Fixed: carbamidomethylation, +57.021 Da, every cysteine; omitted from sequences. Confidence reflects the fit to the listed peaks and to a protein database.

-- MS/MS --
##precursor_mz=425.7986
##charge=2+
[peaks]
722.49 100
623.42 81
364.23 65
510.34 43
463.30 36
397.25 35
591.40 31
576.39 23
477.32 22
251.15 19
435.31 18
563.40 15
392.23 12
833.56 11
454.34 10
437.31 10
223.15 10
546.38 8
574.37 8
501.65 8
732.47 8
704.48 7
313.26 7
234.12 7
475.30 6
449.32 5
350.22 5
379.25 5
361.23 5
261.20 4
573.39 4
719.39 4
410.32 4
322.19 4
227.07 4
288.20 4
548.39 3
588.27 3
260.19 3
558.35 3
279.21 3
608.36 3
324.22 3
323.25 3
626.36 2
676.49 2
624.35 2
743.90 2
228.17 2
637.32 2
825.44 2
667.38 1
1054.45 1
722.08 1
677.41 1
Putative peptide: KVILHLK (high)
Modifications: none
Mass error: +3.1 ppm
Explained intensity: 75%
Cleavages seen: 6 of 6
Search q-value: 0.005
Marked peaks: y6+ (722.49); y5+ (623.42); int ILH (364.23); y4+ (510.34); int VILH (463.30); y3+ (397.25); b5+ (591.40); int ILHL (477.32); int LH (251.15); a5+ (563.40); b4+ (454.34); b4-NH3+ (437.31); int LH-CO (223.15); b5-NH3+ (574.37); b6+ (704.48); a3+ (313.26); y3-H2O+ (379.25); b5-H2O+ (573.39); y2+ (260.19); b3-NH3+ (324.22); b3-H2O+ (323.25); a6+ (676.49); b2+ (228.17)

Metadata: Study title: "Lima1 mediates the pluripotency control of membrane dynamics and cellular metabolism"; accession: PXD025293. Derived from Mus musculus. The digest was prepared with trypsin. Instrument for these spectra: timsTOF Pro. Fragments with a clear isotope pattern were recalculated as singly charged ions.